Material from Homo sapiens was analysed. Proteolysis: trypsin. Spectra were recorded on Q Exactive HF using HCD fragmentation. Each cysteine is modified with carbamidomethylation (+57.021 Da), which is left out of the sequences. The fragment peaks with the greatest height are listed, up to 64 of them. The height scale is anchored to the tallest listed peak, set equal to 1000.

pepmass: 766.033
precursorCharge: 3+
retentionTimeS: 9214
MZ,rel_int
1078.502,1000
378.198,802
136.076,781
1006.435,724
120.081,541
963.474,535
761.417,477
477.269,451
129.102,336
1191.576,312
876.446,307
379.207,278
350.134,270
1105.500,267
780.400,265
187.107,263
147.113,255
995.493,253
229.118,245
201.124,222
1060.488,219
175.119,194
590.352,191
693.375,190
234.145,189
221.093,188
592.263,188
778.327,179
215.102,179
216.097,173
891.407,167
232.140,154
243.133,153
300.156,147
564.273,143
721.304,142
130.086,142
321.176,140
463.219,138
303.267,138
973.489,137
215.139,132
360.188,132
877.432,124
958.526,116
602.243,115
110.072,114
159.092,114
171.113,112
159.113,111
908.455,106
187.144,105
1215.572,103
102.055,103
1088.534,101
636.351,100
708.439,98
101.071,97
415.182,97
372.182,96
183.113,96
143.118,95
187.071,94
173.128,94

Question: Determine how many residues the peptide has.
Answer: Its length is 22 residues.

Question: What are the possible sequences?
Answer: YGELEEGIDVLDSDGNLVGSSK (confidence 99%)

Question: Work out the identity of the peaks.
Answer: imm(E) = 102.06; y1-H2O = 129.10; y1-NH3 = 130.09; imm(Y) = 136.08; GI-CO internal = 143.12; y1 = 147.11; GI internal = 171.11; GE internal = 187.07; DV-CO internal = 187.11; DV internal = 215.10; EL-CO internal = 215.14; b2 = 221.09; ID internal = 229.12; y2 = 234.15; EL internal = 243.13; GEL internal = 300.16; y3 = 321.18; b3 = 350.13; y4-H2O = 360.19; y4 = 378.20; EGID internal = 415.18; b4 = 463.22; y5 = 477.27; y6 = 590.35; b5 = 592.26; b6 = 721.30; y8 = 761.42; b7 = 778.33; y9 = 876.45; b8 = 891.41; y10 = 963.47; b9 = 1006.44; y11-H2O = 1060.49; y11 = 1078.50; b10 = 1105.50; y12 = 1191.58
Likely also present: LSFTSVGSITSGYSQSSQVFGR/3 at m/z 765.71, with y1 = 175.12; b2 = 201.12; y2 = 232.14; y3 = 379.21; y7 = 780.40; y8 = 908.46; y9 = 995.49; y11 = 1215.57